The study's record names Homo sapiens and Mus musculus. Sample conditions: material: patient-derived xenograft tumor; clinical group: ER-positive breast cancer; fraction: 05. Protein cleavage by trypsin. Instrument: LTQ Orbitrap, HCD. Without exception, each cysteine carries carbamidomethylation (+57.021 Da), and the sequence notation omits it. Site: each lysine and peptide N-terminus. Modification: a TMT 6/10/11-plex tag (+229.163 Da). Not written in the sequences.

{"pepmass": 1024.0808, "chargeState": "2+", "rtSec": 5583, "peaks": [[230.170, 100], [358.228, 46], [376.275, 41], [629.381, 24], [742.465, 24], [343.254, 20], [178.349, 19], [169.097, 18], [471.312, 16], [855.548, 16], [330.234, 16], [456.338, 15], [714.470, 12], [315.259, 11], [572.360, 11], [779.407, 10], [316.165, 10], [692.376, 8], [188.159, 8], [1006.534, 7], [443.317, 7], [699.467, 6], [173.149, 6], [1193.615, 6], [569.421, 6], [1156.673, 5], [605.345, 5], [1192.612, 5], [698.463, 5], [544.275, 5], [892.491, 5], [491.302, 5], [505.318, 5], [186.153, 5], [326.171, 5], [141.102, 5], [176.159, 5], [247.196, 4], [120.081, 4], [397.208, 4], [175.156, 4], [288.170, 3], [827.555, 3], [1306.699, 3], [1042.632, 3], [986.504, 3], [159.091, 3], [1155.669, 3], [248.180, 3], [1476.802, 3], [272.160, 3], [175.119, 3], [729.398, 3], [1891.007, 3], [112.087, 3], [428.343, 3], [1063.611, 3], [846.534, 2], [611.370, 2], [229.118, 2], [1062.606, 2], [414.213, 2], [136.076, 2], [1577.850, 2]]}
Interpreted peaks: 376.275 (y1) | 491.302 (y2) | 605.345 (y3) | 692.376 (y4) | 779.407 (y5) | 892.491 (y6) | 1006.534 (y7) | 1192.612 (y8) | 358.228 (b1) | 471.312 (b2) | 572.360 (b3) | 629.381 (b4) | 742.465 (b5) | 855.548 (b6) | 1155.669 (b8) | 729.398 (y11-H2O++) | 611.370 (b4-H2O) | 330.234 (a1) | 443.317 (a2) | 714.470 (a5) | 827.555 (a6) | 272.160 (int(ITG)) | 414.213 (int(LWN)) | 159.091 (immonium W) | 230.170 (intact tag) | 1193.615 (y8 isotope)
Proposed peptides:
#1 QITGLLWNLSSNDK (99%)
Mods: only the fixed ones
Elemental formula: C86[13C]8H153N21[15N]2O27
Error: -2.2 ppm
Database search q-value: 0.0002
Protein match: Isoform 1 of Plakophilin-2 (PKP2, Q99959-2)
Neutral mass: 2046.147 Da